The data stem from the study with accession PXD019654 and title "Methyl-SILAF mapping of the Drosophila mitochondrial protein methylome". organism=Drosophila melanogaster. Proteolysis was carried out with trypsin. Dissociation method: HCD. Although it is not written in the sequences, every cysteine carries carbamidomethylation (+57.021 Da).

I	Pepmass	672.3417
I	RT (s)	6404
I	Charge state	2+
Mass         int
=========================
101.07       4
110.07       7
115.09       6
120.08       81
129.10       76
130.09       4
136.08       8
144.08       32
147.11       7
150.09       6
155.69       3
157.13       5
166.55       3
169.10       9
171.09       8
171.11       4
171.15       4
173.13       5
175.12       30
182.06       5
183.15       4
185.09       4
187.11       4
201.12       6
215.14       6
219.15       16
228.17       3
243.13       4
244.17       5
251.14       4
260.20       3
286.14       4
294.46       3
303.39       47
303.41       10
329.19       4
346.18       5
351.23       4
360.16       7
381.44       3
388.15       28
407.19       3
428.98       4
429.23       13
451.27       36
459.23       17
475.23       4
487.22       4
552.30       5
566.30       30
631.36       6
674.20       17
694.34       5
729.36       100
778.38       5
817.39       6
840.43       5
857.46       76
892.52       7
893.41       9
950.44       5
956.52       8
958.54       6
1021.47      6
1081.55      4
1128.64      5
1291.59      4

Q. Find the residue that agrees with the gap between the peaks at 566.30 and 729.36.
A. The residue mass of tyrosine (Y) is 163.06, which matches the gap of 163.06.

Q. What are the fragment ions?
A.
- 175.12: y1 +R
- 451.27: y3 +YL
- 566.30: y4 +D
- 729.36: y5 +Y
- 857.46: y6 +K
- 429.23: y6 2+
- 956.52: y7 +V
- 552.30: y8 2+ +F
- 388.15: b3 +(-17.03)-QEF
- 487.22: b4 +V
- 778.38: b6 +KY
- 893.41: b7 +D
- 840.43: y6-NH3
- 360.16: a3
- 459.23: a4
- 228.17: int. VK
- 407.19: int. KYD
- 101.07: imm(Q)
- 120.08: imm(F)
- 136.08: imm(Y)

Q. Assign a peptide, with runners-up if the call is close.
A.
1. (-17.03)-QEFVKYDYLR (prob. 0.99)

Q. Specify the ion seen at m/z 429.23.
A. The identity of the m/z 429.23 peak is y6 2+: the last 6 residues (KYDYLR), charge 2+.

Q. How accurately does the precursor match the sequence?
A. The error is +9.7 ppm relative to the theoretical m/z of 672.3352.

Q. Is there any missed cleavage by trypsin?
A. Cleavage was missed after K5, for a total of 1.